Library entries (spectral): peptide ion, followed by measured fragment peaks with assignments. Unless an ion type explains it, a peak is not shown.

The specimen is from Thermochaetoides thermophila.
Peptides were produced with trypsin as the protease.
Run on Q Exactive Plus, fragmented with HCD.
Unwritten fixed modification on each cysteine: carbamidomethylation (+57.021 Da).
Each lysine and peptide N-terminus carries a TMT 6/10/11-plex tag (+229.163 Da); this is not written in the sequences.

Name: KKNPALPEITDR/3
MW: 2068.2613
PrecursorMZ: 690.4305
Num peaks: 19
175.119 999 y1
230.170 610 tag ion
472.845 100 b2^2
504.277 280 y4
529.867 575 b3^2
587.427 75 b1
613.912 702 b5^2
670.455 927 b6^2
684.425 213 parent-H2O^3
684.754 639 parent-NH3^3
730.371 682 y6
741.926 106 y11^2
783.501 563 b8^2
840.044 88 b9^2
843.451 210 y7
914.485 83 y8
948.080 758 b11^2
1011.545 376 y9
1125.592 91 y10
Confidence: high, 90%